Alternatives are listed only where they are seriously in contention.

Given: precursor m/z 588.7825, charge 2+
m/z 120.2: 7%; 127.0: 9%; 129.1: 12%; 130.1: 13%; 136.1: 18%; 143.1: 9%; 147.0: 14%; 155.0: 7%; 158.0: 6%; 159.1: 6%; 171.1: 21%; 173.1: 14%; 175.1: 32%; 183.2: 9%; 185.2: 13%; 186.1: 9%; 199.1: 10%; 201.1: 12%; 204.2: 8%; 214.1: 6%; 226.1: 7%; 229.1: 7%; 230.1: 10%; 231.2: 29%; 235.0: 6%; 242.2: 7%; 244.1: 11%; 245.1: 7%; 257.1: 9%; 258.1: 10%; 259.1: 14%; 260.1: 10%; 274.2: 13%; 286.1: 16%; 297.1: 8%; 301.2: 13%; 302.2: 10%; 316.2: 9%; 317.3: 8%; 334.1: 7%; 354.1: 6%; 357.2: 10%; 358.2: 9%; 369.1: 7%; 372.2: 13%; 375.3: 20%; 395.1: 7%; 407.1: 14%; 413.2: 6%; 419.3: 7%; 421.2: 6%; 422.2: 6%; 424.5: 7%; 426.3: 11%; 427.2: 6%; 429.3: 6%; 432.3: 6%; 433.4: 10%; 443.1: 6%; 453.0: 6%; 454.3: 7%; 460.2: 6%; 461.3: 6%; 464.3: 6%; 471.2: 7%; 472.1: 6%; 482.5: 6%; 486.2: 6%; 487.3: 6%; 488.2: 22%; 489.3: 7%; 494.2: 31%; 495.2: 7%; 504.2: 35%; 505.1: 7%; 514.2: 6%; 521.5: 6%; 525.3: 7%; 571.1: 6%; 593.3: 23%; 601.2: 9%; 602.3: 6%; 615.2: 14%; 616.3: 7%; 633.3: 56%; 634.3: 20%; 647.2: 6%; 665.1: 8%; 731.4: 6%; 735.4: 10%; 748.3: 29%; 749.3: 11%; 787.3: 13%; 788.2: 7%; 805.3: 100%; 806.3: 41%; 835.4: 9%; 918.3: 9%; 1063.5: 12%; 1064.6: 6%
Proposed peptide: (-17.03)-QFLGDEETVR
Reliability: confident, 99%
Formula: C51H77N13O19 | Calculated mass: 1175.5459 Da | Bonds covered: 8 of 9 | Protein's organism: Rattus norvegicus | Observed mass: 1175.550 Da
Explained peaks: {"y7": 805.3, "y5": 633.3, "y7 isotope": 806.3, "y4": 504.2, "y1": 175.1, "y6": 748.3, "a2": 231.2, "y5 isotope": 634.3, "y3": 375.3, "b2": 259.1, "y7-H2O": 787.3, "b3": 372.2, "y2": 274.2, "y6 isotope": 749.3, "y3-H2O": 357.2, "y8": 918.3, "b2-NH3": 242.2, "y4 isotope": 505.1, "y7-H2O isotope": 788.2, "y4-NH3": 487.3, "y4-H2O": 486.2, "y1-NH3": 158.0, "b4": 429.3, "b3-H2O": 354.1}

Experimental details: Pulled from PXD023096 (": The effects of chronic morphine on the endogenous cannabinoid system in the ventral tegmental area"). Sample origin: Rattus norvegicus. Experimental condition: strain: Sprague Dawley; material: ventral tegmental area tissue; extract: RIPA lysate, SDS-PAGE in-gel trypsin digest. Which instrument? Orbitrap Fusion Lumos. Fragments were measured at unit resolution, so match them within 0.5 m/z.